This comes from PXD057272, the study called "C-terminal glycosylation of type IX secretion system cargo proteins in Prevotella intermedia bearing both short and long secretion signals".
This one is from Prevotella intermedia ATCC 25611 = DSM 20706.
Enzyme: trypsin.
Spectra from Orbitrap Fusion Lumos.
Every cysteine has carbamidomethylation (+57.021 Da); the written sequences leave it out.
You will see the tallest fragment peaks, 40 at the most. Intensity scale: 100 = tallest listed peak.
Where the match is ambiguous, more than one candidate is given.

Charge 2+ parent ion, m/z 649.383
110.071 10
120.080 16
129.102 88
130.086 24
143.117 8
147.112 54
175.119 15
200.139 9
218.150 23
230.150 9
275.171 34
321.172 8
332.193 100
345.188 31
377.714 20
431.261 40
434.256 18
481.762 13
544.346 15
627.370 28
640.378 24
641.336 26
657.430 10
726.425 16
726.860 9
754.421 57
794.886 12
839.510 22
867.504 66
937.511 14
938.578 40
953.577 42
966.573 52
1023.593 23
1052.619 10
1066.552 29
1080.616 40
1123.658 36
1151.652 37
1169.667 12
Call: TSRPAQLLVGGAK
Est. probability: 0.99
Modified residues: none
Chemical formula: C56H100N18O17
Theoretical neutral mass: 1296.7514 Da
Matched intensity: 85%
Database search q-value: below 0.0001
Neutral mass: 1296.751 Da
Order not shown by the fragments: T1-R3, P4-Q6
Peaks accounted for: 129.102 -> y1-18; 130.086 -> y1-17; 147.112 -> y1; 200.139 -> y2-18; 218.150 -> y2; 275.171 -> y3; 321.172 -> b6^2; 332.193 -> y4; 345.188 -> b3; 377.714 -> b7^2; 431.261 -> y5; 434.256 -> b8^2; 544.346 -> y6; 640.378 -> p-18^2; 641.336 -> b6; 657.430 -> y7; 726.425 -> a7; 754.421 -> b7; 839.510 -> a8; 867.504 -> b8; 938.578 -> a9; 953.577 -> y10; 966.573 -> b9; 1023.593 -> b10; 1052.619 -> a11; 1080.616 -> b11; 1123.658 -> a12; 1151.652 -> b12